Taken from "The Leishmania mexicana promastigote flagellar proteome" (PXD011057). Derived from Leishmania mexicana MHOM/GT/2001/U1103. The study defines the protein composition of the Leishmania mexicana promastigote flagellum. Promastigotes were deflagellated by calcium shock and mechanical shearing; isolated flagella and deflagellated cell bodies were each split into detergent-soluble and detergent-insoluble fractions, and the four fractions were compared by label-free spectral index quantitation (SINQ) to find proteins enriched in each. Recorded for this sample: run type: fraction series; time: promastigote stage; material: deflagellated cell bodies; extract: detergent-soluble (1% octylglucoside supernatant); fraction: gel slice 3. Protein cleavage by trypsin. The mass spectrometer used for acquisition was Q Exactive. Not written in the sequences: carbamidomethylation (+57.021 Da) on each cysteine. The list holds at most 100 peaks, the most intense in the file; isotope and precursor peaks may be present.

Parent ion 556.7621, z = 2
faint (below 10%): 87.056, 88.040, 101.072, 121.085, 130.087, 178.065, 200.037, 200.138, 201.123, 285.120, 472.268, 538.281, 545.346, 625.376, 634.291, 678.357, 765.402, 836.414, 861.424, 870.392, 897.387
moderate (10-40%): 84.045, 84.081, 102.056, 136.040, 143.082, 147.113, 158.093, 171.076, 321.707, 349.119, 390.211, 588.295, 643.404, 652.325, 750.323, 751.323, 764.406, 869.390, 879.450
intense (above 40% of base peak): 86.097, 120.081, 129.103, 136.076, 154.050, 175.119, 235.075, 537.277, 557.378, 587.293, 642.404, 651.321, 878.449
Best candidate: SM[Oxidation]NLNFGSAR [secure]
Chemical formula: C45H73N15O16S
Monoisotopic mass: 1111.5080 Da
Mass error: +1.4 ppm
Share of listed intensity explained: 50%
Species: Leishmania mexicana
Neutral mass: 1111.510 Da
Labelled peaks: y1 (175.12); y4 (390.21); y5 (537.28); y6 (651.32); y7 (764.41); y8 (878.45); b2 (235.08); b3 (349.12); y1-NH3 (158.09); y6-NH3 (634.29); y8-NH3 (861.42); b2-CH4SO (171.08); b3-CH4SO (285.12); L/I immonium (86.10); N immonium (87.06); F immonium (120.08); F immonium isotope (121.09); y5 isotope (538.28); y6 isotope (652.33); y8 isotope (879.45)